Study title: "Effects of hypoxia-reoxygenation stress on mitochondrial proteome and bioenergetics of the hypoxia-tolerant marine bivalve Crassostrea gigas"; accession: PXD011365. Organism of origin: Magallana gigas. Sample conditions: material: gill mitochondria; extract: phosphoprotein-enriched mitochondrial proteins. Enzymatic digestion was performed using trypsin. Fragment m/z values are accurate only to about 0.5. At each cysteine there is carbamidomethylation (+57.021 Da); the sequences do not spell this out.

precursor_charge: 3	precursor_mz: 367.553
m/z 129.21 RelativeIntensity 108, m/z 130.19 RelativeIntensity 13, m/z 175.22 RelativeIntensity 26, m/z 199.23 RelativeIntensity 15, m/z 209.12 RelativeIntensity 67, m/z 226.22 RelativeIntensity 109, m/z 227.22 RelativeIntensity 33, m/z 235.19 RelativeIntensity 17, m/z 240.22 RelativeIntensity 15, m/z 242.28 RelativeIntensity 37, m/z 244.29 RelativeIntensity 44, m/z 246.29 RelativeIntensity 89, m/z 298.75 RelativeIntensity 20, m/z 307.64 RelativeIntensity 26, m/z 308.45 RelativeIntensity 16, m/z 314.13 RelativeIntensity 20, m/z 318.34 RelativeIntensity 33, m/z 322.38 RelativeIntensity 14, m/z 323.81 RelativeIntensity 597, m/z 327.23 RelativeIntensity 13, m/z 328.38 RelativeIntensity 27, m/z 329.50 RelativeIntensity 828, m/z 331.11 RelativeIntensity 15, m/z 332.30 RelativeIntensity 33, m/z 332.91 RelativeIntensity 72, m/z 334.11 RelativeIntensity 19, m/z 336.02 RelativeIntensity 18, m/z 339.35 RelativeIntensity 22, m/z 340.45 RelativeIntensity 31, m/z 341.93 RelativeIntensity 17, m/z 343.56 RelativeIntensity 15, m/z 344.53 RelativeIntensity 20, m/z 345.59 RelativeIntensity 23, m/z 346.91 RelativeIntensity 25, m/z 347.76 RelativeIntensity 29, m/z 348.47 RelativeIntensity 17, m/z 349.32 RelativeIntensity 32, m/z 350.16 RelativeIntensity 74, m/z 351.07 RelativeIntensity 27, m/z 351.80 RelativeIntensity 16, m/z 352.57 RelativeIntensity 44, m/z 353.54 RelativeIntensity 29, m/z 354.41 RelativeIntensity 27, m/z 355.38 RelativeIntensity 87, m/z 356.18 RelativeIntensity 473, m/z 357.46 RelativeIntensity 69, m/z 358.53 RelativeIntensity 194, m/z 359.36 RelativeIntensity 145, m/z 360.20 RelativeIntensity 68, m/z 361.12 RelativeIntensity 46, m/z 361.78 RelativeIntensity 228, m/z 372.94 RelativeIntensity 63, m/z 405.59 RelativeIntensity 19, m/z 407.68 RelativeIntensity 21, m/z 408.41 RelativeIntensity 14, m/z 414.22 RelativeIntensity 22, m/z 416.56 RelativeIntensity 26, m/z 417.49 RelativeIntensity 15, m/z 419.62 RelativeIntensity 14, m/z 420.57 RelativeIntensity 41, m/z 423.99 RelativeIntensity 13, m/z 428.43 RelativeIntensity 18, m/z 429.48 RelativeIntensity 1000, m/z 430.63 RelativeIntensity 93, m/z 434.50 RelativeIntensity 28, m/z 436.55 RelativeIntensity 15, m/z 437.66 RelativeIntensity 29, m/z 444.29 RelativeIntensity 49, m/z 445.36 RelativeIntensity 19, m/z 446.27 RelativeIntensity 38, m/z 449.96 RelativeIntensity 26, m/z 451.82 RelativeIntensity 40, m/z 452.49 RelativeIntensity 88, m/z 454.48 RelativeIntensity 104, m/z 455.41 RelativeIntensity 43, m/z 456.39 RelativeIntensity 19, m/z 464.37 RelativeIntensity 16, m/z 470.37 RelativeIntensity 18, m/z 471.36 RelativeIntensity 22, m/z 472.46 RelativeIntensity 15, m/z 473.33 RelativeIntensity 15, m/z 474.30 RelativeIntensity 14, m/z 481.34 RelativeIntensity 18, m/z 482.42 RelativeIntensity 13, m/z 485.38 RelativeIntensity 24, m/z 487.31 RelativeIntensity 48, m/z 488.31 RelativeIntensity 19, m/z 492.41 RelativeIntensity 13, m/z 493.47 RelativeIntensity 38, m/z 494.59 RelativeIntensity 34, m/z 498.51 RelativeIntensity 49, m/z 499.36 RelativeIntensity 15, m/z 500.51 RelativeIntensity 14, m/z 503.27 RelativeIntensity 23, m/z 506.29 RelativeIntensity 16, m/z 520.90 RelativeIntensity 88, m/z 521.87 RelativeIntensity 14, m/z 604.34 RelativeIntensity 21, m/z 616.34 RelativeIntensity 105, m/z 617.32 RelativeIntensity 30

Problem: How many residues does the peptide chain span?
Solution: Its length is 9 residues.

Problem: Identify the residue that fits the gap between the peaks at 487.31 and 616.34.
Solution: Measured gap 129.03 versus residue mass 129.04: a match to glutamate (E).

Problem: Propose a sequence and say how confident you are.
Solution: DKIKEQIAR, firm, 99%

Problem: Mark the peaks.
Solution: y1 (175.22); b2-H2O (226.22); y2 (246.29); y8³⁺ or a3 (329.50); b3 (357.46); precursor-H2O³⁺ (361.78); y7²⁺ (429.48); b4 (485.38); y4 (487.31); y4 M+1 (488.31); y5 (616.34); y5 M+1 (617.32)

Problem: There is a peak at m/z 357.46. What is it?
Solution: mz=357.46; ion=b3; description=the first 3 residues (DKI), charge 1+

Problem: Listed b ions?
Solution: b3 and b4.